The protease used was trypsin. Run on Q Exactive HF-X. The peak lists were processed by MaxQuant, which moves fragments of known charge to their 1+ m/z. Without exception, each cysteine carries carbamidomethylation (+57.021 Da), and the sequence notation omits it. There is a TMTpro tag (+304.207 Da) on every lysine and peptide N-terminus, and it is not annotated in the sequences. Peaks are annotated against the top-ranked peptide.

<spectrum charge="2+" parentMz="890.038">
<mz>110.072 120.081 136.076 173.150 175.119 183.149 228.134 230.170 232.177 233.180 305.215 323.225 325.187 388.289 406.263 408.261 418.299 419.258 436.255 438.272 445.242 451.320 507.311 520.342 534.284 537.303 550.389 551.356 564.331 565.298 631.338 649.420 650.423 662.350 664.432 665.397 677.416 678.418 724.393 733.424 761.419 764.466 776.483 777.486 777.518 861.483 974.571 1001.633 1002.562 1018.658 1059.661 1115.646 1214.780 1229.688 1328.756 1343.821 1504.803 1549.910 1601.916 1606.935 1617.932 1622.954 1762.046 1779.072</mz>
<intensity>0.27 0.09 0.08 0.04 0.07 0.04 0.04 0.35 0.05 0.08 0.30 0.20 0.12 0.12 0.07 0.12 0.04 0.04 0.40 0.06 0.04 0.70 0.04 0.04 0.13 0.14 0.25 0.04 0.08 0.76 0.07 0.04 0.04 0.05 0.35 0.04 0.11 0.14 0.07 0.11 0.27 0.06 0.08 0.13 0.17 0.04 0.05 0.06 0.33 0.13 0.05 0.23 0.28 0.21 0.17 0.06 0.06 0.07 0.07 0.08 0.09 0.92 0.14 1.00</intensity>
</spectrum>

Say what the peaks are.
y1 (451.32) | y2 (550.39) | y3 (664.43) | y4 (777.52) | y6 (1018.66) | y8 (1214.78) | y9 (1343.82) | b1 (436.26) | b2 (565.30) | b3 (662.35) | b4 (761.42) | b6 (1002.56) | b7 (1115.65) | b8 (1229.69) | b9 (1328.76) | y6-NH3 (1001.63) | a1 (408.26) | a2 (537.30) | a4 (733.42) | a6 (974.57) | p (1779.07) | int. VQ (228.13) | int. PVQ (325.19) | int. PVQL (438.27) | int. PVQLL (551.36) | int. PVQLLN (665.40) | whole tag (305.22)

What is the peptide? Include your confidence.
MEPVQLLNVK [99%]

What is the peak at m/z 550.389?
For m/z 550.389, the assignment is y2: the last 2 residues (VK), charge 1+.

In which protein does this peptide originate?
A-kinase anchor protein 12 isoform X1 (AKAP12, A0A9F3QTQ0), residues 93 to 102.

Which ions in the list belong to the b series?
b1, b2, b3, b4, b6, b7, b8 and b9.